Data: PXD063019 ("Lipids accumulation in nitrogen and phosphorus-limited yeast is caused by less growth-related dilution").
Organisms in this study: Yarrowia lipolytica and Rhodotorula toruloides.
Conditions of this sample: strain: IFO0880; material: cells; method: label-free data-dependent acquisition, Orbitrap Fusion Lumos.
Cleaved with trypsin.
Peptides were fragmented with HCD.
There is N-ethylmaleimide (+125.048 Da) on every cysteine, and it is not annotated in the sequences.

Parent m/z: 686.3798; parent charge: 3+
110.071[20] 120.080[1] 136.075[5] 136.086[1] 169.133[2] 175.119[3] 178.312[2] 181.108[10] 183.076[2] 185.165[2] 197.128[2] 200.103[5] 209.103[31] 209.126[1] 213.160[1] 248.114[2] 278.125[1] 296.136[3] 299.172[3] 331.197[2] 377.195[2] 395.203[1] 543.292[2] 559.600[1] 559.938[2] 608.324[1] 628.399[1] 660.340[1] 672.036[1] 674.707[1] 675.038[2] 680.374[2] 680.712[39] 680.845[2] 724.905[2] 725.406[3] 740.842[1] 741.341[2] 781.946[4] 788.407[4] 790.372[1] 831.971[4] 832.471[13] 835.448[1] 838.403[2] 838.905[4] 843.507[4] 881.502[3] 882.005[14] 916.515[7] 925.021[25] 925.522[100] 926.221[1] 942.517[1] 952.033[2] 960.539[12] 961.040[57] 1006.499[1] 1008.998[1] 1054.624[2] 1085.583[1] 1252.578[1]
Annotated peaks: 680.712 = p-NH3+++, 209.103 = b(2), 925.021 = y(16)++, 110.071 = H immonium, 960.539 = y(17)++, 181.108 = a(2), 916.515 = y(16)-NH3++, 136.075 = Y immonium, 831.971 = y(14)++, 843.507 = y(7), 175.119 = y(1), 725.406 = y(12)++ 13C, 296.136 = b(3), 881.502 = y(15)++, 680.374 = p-H2O+++, 724.905 = y(12)++, 952.033 = y(17)-NH3++, 377.195 = b(4)-H2O, 395.203 = b(4), 120.080 = F immonium, 278.125 = b(3)-H2O
Possible sequences:
#1 HASVTLNTYARPPFILTR	0.90
Mods: none | Precursor error: -2.1 ppm | Matched intensity: 42% | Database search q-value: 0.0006 | Precursor neutral mass: 2056.118 Da